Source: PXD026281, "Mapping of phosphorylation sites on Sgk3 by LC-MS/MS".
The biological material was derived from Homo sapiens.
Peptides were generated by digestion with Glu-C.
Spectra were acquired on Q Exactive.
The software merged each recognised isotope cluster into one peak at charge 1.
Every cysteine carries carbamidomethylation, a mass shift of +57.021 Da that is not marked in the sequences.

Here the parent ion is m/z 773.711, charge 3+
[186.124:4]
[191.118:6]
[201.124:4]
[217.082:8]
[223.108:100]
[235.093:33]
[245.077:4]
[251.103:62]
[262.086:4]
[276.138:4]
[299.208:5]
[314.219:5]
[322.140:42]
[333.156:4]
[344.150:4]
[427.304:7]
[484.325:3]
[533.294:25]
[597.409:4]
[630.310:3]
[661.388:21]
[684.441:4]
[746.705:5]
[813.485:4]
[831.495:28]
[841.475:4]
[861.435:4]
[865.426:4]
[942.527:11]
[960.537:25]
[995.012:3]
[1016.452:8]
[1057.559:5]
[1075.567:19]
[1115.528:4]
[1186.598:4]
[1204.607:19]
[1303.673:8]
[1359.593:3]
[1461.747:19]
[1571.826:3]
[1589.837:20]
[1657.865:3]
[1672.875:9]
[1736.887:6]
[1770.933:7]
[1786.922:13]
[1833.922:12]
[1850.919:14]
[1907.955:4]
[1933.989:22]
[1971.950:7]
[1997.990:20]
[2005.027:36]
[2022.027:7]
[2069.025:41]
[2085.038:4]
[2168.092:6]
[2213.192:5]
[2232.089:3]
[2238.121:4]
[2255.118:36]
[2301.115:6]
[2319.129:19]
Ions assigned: 235.093 (y2), 533.294 (y5), 661.388 (y6), 831.495 (y8), 960.537 (y9), 1075.567 (y10), 1204.607 (y11), 1303.673 (y12), 1461.747 (y14), 1589.837 (y15), 1736.887 (y16), 1850.919 (y17), 1997.990 (y18), 2069.025 (y19), 2232.089 (y20), 251.103 (b2), 322.140 (b3), 1016.452 (b9), 1115.528 (b10), 1359.593 (b12), 1971.950 (b18), 2085.038 (b19), 217.082 (y2-H2O), 813.485 (y8-H2O), 942.527 (y9-H2O), 1057.559 (y10-H2O), 1186.598 (y11-H2O), 1571.826 (y15-H2O), 1672.875 (y16-CH4SO), 1786.922 (y17-CH4SO), 1933.989 (y18-CH4SO), 2005.027 (y19-CH4SO), 2168.092 (y20-CH4SO), 1907.955 (b18-CH4SO), 223.108 (a2), 2319.129 (p), 186.124 (int KG), 201.124 (int IS), 245.077 (int ED), 262.086 (int NM(ox)), 276.138 (int M(ox)K), 299.208 (int GLK), 314.219 (int KGK), 333.156 (int AFN), 427.304 (int LKGK)
Best match: SYAFNM(ox)KSAVEDEGLKGKISE 0.99
Calculated mass: 2318.1100 Da
Intensity explained: 85%
Backbone bonds with an ion: 16 of 20
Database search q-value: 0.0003
Protein match: Heat shock 70 kDa protein 1A (HSPA1A, P0DMV8)
Position in protein: 544-564
Protein's organism: Homo sapiens
Neutral mass: 2318.111 Da
Residues the ladder does not order: S8-A9, G14-L15, G17-K18, S20-E21